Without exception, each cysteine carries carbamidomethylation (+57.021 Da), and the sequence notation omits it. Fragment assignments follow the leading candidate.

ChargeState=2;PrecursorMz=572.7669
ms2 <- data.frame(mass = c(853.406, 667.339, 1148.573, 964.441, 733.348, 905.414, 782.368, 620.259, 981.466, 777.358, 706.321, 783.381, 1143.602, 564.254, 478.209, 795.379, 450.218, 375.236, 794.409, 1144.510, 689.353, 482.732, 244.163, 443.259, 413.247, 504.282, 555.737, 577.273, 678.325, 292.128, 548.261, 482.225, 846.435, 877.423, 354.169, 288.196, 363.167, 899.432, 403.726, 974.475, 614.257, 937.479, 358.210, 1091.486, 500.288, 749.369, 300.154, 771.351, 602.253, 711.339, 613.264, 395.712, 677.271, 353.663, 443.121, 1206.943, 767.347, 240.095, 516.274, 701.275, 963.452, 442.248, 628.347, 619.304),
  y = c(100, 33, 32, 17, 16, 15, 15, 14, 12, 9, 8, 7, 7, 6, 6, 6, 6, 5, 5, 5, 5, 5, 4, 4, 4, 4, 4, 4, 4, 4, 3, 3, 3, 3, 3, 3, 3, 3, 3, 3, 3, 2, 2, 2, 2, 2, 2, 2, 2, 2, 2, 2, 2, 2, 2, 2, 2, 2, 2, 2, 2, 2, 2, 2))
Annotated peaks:
853.41: y7
667.34: y5
964.44: y8-NH3
782.37: y6
981.47: y8
564.25: prec-NH3++
375.24: y3
504.28: y4
292.13: b2
482.23: y8-H2O++
363.17: b3
358.21: y3-NH3
963.45: y8-H2O
Candidates, best first:
  YQADYESLR [0.99]
Formula: C50H73N13O18 | Calculated monoisotopic mass: 1143.5197 Da | Error: -0.4 ppm | Explained intensity: 47% | Protein match: Apolipoprotein B-100 (APOB, P04114) | Position in protein: 1602-1610 | Precursor neutral mass: 1143.519 Da | Specificity: one end was not made by the enzyme | Residues whose order the peaks leave open: S7-R9

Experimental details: Biological source: Homo sapiens. Protein cleavage by trypsin. Mass spectrometer: timsTOF Pro. The peak lists were processed by MaxQuant, which moves fragments of known charge to their 1+ m/z.